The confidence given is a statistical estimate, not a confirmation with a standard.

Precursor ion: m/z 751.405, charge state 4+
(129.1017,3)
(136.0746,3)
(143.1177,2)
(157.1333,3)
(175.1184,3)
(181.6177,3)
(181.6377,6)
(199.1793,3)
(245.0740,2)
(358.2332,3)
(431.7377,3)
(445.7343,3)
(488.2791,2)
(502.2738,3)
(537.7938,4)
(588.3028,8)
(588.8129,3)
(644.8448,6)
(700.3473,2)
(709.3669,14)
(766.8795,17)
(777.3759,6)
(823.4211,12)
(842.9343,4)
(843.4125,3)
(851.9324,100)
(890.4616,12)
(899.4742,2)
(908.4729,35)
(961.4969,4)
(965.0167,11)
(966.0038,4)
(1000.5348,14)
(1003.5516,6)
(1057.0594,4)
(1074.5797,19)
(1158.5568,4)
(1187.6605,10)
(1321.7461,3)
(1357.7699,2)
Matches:
1. YKELQDIIAILGLDELSEEDRLTVAR [firm, 98%]
Mods: none | Molecular formula: C132H220N34O45 | Theoretical neutral mass: 3001.5972 Da | Source protein: ATP synthase subunit beta, chloroplastic (atpB, P19366) | Organism: Arabidopsis thaliana | Observed mass: 3001.591 Da | Residues whose order the peaks leave open: Y1-D6, S17-D20, R21-A25
Peak annotations: 851.93 = y15^2; 908.47 = y16^2; 1074.58 = b9; 766.88 = y13^2; 709.37 = y12^2; 1000.53 = y18^2; 823.42 = y14^2; 890.46 = b7; 965.02 = y17^2; 1187.66 = b10; 588.30 = y10^2; 1003.55 = b8; 644.84 = y11^2; 777.38 = b6; 842.93 = y15-H2O^2; 537.79 = b9^2; 502.27 = b8^2; 136.07 = imm Y; 445.73 = b7^2; 175.12 = y1; 843.41 = y15-NH3^2; 358.23 = y6^2; 1357.77 = b12; 899.47 = y16-H2O^2; 245.07 = int DE

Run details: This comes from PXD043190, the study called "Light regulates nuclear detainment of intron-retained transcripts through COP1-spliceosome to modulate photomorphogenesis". Sample origin: Arabidopsis thaliana. Conditions of this sample: genotype: DCS3 overexpression (HA tag); treatment: immunoprecipitation bait DCS3 (HA tag). Proteins were proteolysed with trypsin. The measurements used Orbitrap Fusion as the mass spectrometer and HCD for fragmentation.